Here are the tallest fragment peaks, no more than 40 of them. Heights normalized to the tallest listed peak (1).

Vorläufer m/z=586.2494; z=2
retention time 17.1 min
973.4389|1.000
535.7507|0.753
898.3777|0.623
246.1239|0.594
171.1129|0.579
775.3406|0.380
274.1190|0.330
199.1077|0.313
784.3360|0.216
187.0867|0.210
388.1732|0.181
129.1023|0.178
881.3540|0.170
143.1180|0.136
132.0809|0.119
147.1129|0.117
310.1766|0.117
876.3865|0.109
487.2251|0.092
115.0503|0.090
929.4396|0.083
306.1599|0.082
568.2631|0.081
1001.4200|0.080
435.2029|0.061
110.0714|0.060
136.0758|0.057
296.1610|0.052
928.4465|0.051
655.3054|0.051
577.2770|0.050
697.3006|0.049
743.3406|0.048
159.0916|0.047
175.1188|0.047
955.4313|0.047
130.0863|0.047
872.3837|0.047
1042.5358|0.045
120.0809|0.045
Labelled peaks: y1 147.11, y2 310.18, y4 568.26, y5 697.30, y6 784.34, y7 898.38, b2 274.12, y1-H2O 129.10, y1-NH3 130.09, y7-NH3 881.35, a2 246.12, immonium Y 136.08, immonium W 159.09
Candidate: SWNSEEEYK [very high]
Monoisotopic mass: 1170.4829 Da
Error: +1.1 ppm
Intensity explained: 35%
Backbone bonds with an ion: 6 of 8
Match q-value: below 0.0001
Precursor neutral mass: 1170.484 Da
Residues whose order the peaks leave open: S1-W2
Probably co-isolated: TPPTPQDEMR (2+, m/z 586.27): y1 175.12, b2 199.11, b3 296.16, y2 306.16, y3 435.20, y6 775.34, y7 876.39, y8 973.44

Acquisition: Sample source (organism): Arabidopsis thaliana. The sample: material: whole seedlings; time: 11 days old. Proteolytic enzyme: trypsin. Acquisition: HCD on Orbitrap Fusion Lumos.